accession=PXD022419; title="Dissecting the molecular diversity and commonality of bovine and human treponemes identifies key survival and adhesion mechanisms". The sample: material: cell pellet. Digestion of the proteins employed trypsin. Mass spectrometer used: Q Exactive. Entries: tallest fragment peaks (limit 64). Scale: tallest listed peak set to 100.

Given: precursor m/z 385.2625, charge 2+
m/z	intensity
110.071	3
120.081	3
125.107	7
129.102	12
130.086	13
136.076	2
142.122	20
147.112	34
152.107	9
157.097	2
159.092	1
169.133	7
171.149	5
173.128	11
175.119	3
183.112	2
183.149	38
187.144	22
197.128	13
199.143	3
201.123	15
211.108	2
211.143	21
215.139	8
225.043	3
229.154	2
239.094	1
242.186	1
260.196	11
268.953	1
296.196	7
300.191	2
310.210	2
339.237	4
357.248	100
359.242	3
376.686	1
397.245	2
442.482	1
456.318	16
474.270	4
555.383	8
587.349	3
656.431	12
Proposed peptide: LTVVPIK, very strong
Mass error: -0.6 ppm
Cleavages seen: 6 of 6
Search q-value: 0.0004
Protein match: IPT/TIG domain-containing protein (HMPREF9195_01862, A0AA87TFZ8)
Position in protein: 268-274
Measured neutral mass: 768.510 Da
Peak assignments:
110.071	3	?
120.081	3	?
125.107	7	?
129.102	12	y(1)-H2O+
130.086	13	y(1)-NH3+
136.076	2	?
142.122	20	?
147.112	34	y(1)+
152.107	9	?
157.097	2	?
159.092	1	?
169.133	7	?
171.149	5	internal VV-CO
173.128	11	internal TV-CO
175.119	3	?
183.112	2	internal TV-H2O
183.149	38	internal PI-CO
187.144	22	a(2)+
197.128	13	b(2)-H2O+
199.143	3	internal VV
201.123	15	internal TV
211.108	2	?
211.143	21	internal PI
215.139	8	b(2)+
225.043	3	?
229.154	2	?
239.094	1	?
242.186	1	y(2)-H2O+
260.196	11	y(2)+
268.953	1	?
296.196	7	b(3)-H2O+
300.191	2	internal TVV
310.210	2	internal VPI
339.237	4	y(3)-H2O+
357.248	100	y(3)+
359.242	3	?
376.686	1	?
397.245	2	internal TVVP
442.482	1	?
456.318	16	y(4)+
474.270	4	?
555.383	8	y(5)+
587.349	3	?
656.431	12	y(6)+